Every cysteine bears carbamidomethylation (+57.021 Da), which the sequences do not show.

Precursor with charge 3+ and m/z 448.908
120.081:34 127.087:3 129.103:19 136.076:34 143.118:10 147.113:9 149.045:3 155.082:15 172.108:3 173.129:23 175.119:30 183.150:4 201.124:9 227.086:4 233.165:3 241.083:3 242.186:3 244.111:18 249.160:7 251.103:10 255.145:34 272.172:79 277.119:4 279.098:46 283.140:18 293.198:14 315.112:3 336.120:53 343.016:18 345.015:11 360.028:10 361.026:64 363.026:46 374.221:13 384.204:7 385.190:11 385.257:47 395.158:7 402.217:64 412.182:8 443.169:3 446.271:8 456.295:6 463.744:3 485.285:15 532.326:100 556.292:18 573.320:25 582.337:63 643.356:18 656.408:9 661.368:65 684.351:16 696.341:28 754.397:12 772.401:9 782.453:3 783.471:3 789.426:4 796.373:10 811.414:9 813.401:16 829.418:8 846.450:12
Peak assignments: 120.081 -> Imm-F | 127.087 -> internal PG-CO | 155.082 -> internal PG | 175.119 -> y1+ | 242.186 -> b2+ | 255.145 -> y2-NH3+ | 272.172 -> y2+ | 277.119 -> internal EF | 283.140 -> internal PGQ | 315.112 -> internal CPG | 374.221 -> a3+ | 384.204 -> b3-H2O+ | 385.190 -> b3-NH3+ | 385.257 -> y3+ | 402.217 -> b3+ | 412.182 -> internal PGQE | 443.169 -> internal CPGQ | 463.744 -> y8-NH3++ | 532.326 -> y4+ | 556.292 -> b5+ | 643.356 -> y5-H2O+ | 661.368 -> y5+ | 684.351 -> b6+ | 772.401 -> y6-NH3+ | 789.426 -> y6+ | 796.373 -> b7-NH3+ | 813.401 -> b7+ | 829.418 -> y7-NH3+ | 846.450 -> y7+
Peptide: KICPGQEFLPR
Probability correct: 99%
Mods: only the fixed ones
Monoisotopic mass: 1343.7020 Da
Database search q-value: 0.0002
Source protein: Rab proteins geranylgeranyltransferase component A (LOC113508531, A0A7E5X2K3)
Residues: 488-498
Species: Trichoplusia ni
Measured neutral mass: 1343.702 Da
Residues whose order the peaks leave open: K1-I2

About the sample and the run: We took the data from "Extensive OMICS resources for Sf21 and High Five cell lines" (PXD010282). The study covers Spodoptera frugiperda and Trichoplusia ni. Recorded for this sample: strain: High Five; material: cells; extract: tryptic peptides, high pH reversed-phase prefractionated; method: MaxQuant Andromeda peak list, HCD FTMS. The peptides result from digestion with trypsin. The peak lists were processed by MaxQuant, which moves fragments of known charge to their 1+ m/z.